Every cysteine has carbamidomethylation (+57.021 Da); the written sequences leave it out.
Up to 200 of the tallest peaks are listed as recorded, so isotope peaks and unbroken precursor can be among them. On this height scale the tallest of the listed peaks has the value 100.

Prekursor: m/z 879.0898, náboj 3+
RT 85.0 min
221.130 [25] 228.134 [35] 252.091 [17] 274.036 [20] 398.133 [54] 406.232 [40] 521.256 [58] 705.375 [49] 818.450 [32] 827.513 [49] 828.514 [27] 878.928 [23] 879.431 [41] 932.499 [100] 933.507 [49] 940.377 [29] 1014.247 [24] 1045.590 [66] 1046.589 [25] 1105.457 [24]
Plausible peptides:
  EGNDLYHEM[Oxidation]IESGVINLK[Propionyl]DATSK	0.40
Measured neutral mass: 2634.248 Da
Peak annotations:
ion	m/z
y4	406.232
y5 +D	521.256
y6 +K[Propionyl]	705.375
y7 +L	818.450
y8 +N	932.499
y9 +I	1045.590
b4-H2O	398.133
b8-H2O	940.377
internal IN	228.134
y8 M+1	933.507
y9 M+1	1046.589

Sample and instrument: The sample analysed here came from Mus musculus. Experimental condition: strain: 3T3-L1; material: differentiating adipocyte cells; extract: acetyl-lysine peptide immunoaffinity enrichment. Enzymatic digestion was performed using trypsin. Data were collected on Q Exactive HF.